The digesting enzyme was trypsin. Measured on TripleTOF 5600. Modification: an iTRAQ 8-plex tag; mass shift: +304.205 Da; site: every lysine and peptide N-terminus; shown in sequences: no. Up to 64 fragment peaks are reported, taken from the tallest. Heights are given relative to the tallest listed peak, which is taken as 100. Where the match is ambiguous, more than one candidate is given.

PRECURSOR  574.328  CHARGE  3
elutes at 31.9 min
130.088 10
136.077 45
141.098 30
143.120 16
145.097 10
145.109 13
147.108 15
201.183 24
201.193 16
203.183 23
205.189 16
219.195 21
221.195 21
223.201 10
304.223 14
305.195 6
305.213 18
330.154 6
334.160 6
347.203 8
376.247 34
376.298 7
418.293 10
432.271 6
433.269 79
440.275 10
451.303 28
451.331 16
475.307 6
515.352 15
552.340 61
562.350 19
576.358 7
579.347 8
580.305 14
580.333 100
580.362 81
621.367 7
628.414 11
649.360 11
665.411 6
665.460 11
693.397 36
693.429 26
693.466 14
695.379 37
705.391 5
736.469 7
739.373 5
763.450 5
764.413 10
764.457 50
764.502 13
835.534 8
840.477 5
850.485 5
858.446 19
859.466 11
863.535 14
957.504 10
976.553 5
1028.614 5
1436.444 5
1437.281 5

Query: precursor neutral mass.
M = (m/z − 1.00728) × 3 = 1719.962 Da.

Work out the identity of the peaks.
y1 +K: 451.33
y2 +E: 580.36
y3 +D: 695.38
y4 +Y: 858.45
y5 +V: 957.50
b1 +A: 376.25
b2 +G: 433.27
b3 +F: 580.33
b4 +I: 693.43
b5 +A: 764.46
b6 +V: 863.54
b3-H2O: 562.35
a3: 552.34
a5: 736.47
a6: 835.53
Y immonium: 136.08
cleaved tag: 305.21

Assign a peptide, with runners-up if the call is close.
AGFIAVYDEK
ID confidence: 99%

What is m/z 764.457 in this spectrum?
The m/z 764.457 peak is b5, meaning the first 5 residues (AGFIA), charge 1+.